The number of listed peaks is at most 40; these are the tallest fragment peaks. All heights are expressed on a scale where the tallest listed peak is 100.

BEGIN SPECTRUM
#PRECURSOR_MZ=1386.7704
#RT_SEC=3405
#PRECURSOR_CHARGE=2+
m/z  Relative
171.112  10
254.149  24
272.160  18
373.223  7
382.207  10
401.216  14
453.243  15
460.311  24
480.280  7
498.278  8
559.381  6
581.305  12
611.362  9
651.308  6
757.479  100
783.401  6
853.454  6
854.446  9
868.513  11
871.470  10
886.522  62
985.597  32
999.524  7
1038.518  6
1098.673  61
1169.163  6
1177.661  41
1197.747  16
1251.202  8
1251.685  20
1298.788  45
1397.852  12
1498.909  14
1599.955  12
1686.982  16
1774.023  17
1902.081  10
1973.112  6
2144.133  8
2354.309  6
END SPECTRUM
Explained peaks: [(460.31, "y4"), (559.38, "y5"), (757.48, "y7"), (886.52, "y8"), (985.60, "y9"), (1098.67, "y10"), (1197.75, "y11"), (1298.79, "y12"), (1397.85, "y13"), (1498.91, "y14"), (1599.96, "y15"), (1686.98, "y16"), (1774.02, "y17"), (1902.08, "y18"), (1973.11, "y19"), (2354.31, "y23"), (1177.66, "y23^2+"), (1251.20, "y24^2+"), (171.11, "b2"), (272.16, "b3"), (871.47, "b9"), (999.52, "b10"), (868.51, "y8-H2O"), (254.15, "b3-H2O"), (401.22, "b4-H2O"), (611.36, "b6-H2O"), (783.40, "b8-NH3"), (853.45, "b9-H2O"), (854.45, "b9-NH3"), (382.21, "internal-PLGN"), (453.24, "internal-PLGNA"), (581.31, "internal-PLGNAQ")]
Interpretation: AVTFPLGNAQSSTTVTVLVEPTVSLIK (confidence 99%)
Chemical formula: C125H210N30O40 | Cleavages seen: 18 of 26 | Organism: Homo sapiens | Neutral mass: 2771.526 Da

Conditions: Species: Homo sapiens. The proteins underwent trypsin digestion. Fragmentation technique: HCD.